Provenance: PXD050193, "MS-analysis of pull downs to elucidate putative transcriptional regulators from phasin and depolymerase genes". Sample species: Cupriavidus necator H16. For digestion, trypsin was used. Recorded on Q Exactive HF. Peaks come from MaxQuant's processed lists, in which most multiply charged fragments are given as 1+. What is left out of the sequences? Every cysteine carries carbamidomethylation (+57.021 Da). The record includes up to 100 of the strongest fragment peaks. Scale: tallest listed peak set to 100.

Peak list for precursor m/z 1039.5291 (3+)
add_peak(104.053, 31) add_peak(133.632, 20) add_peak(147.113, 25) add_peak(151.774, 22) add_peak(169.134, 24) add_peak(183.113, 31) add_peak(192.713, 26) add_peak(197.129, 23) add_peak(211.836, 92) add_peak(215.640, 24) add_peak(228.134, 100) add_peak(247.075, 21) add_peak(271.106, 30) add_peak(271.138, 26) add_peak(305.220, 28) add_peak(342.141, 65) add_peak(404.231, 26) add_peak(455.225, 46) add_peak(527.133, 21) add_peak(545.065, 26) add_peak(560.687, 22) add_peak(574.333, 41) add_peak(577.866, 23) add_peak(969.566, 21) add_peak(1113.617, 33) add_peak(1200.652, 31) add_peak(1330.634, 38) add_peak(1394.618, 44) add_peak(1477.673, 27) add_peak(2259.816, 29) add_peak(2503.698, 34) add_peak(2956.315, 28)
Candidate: LNVGPPDSHLVIDMAEDISGSPVAQGLAWK (confidence 60%); or none of these (confidence 40%)
Precursor neutral mass: 3115.565 Da
Identified fragments:
mz,ion
147.113,y1+ +K
404.231,y3+ +AW
574.333,y5+ +GL
969.566,y9+
1113.617,y11+ +GS
1200.652,y12+ +S
228.134,b2+ +LN
104.053,imm(M)